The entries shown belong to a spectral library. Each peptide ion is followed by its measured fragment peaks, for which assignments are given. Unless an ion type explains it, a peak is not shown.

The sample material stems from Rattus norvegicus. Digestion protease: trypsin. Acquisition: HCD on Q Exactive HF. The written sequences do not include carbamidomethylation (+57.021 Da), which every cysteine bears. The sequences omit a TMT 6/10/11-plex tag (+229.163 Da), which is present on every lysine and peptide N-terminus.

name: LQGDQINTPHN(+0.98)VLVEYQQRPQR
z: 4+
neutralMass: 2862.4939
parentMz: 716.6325
peak_list:
  110.0717: 32  # H immonium
  136.0760: 18  # Y immonium
  175.1196: 56  # y1
  230.1707: 100  # intact tag
  343.2545: 30  # b1
  471.3155: 18  # b2
  556.6234: 20  # y13^3
  588.9757: 20  # y14^3
  602.3224: 34  # y9^2
  643.3680: 19  # b4
  699.3942: 22  # y11-H2O^2
  708.3954: 40  # y11^2
  712.3846: 24  # precursor-NH3^4
  765.9077: 60  # y12^2
  771.4205: 33  # b5
  882.9587: 21  # y14^2
  884.4956: 14  # b6
  933.4816: 13  # y15^2
  990.5092: 14  # y16^2
  998.5452: 12  # b7
Match probability: 85%
Competing matches: LQGDQINTPHNVLVEYQQRPQ(+0.98)R (prob. 5%)

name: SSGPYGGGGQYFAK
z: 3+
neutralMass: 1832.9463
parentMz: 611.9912
peak_list:
  101.0716: 9  # Q immonium
  115.0508: 11  # internal GG
  120.0810: 28  # F immonium
  136.0760: 67  # Y immonium
  172.0718: 8  # internal GGG
  186.0876: 16  # internal GQ
  229.0938: 7  # internal GGGG
  230.1718: 12  # intact tag
  243.1096: 11  # internal GGQ
  283.1442: 12  # internal YF-CO
  300.1306: 5  # internal GGGQ
  311.1411: 4  # internal YF
  376.2762: 49  # y1
  447.3138: 100  # y2
  461.2556: 24  # b3
  558.3106: 4  # b4
  594.3817: 88  # y3
  693.3768: 16  # a5
  721.3762: 33  # b5
  757.4487: 41  # y4
  778.3976: 17  # b6
  807.4157: 3  # a7
  835.4200: 25  # b7
  868.4691: 6  # y5-NH3
  892.4455: 17  # b8
  921.4656: 3  # a9
  949.4589: 13  # b9
  1077.5166: 33  # b10
  1240.5717: 5  # b11
Match probability: 99%